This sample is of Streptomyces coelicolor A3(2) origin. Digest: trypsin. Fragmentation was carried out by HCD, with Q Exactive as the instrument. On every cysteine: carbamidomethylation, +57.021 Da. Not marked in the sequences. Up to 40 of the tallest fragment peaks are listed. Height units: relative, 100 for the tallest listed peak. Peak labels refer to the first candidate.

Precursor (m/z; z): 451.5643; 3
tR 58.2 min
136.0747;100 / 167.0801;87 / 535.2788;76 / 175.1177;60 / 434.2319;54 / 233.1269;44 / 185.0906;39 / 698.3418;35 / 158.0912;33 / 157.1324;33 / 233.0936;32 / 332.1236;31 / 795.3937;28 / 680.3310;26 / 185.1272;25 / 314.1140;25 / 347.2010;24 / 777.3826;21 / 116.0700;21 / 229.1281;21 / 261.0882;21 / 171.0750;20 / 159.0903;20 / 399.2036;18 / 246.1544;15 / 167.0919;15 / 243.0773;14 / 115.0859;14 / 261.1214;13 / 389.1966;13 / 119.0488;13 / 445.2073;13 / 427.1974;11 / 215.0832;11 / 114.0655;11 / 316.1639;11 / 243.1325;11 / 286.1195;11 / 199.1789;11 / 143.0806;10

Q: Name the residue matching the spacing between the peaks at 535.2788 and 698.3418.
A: A difference of 163.0630 is observed; it matches tyrosine (Y), residue mass 163.0633.

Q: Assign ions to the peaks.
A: 175.1177 is y1; 246.1544 is y2; 347.2010 is y3; 434.2319 is y4; 535.2788 is y5; 698.3418 is y6; 795.3937 is y7; 261.0882 is b2; 332.1236 is b3; 445.2073 is b4; 158.0912 is y1-NH3; 229.1281 is y2-NH3; 680.3310 is y6-H2O; 777.3826 is y7-H2O; 389.1966 is y7-H2O²⁺; 243.0773 is b2-H2O; 314.1140 is b3-H2O; 427.1974 is b4-H2O; 233.0936 is a2; 157.1324 is int AL-CO; 185.1272 is int AL; 233.1269 is int PY-CO; 261.1214 is int PY; 316.1639 is int MAL; 136.0747 is immonium Y

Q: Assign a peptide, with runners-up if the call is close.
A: EMALLPYTSTAR (0.99)

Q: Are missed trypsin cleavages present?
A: No, none.